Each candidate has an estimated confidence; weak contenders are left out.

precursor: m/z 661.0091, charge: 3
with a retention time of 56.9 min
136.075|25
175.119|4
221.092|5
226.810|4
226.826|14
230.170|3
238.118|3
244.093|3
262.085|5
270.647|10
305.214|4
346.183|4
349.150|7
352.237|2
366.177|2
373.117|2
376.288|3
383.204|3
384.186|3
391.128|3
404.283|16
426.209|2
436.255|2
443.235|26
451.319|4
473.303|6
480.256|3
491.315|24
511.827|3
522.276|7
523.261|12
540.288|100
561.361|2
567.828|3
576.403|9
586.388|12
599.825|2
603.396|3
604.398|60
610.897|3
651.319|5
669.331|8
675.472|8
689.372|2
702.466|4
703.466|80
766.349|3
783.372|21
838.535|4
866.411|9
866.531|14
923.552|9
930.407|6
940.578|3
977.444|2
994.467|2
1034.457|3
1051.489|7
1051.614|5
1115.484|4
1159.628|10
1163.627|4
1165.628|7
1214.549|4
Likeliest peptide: [+304.2071]-VSLVYGQM[+15.9949]NEPPGNR (99%)
Explained intensity: 84%; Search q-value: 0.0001; Observed mass: 1980.005 Da; Order not shown by the fragments: G13-N14
Fragment annotation: 136.075 (imm Y), 175.119 (y1), 221.092 (internal-YG), 244.093 (internal-NE), 262.085 (internal-M[+15.9949]N), 270.647 (y5²⁺), 305.214 (whole tag), 346.183 (y3), 349.150 (internal-YGQ), 366.177 (internal-PPGN), 373.117 (internal-M[+15.9949]NE-H2O), 376.288 (a1), 391.128 (internal-M[+15.9949]NE), 404.283 (b1), 426.209 (y4-NH3), 443.235 (y4), 473.303 (b2-H2O), 491.315 (b2), 523.261 (y5-NH3), 540.288 (y5), 576.403 (a3), 586.388 (b3-H2O), 604.398 (b3), 651.319 (y6-H2O), 669.331 (y6), 675.472 (a4), 703.466 (b4), 766.349 (y7-NH3), 783.372 (y7), 838.535 (a5), 866.411 (y8-CH4SO), 866.531 (b5), 923.552 (b6), 930.407 (y8), 994.467 (y9-CH4SO), 1051.489 (y10-CH4SO), 1051.614 (b7), 1115.484 (y10), 1214.549 (y11-CH4SO)

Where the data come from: The protein sample was treated with trypsin for digestion. Mass spectrometer used: Orbitrap Fusion Lumos.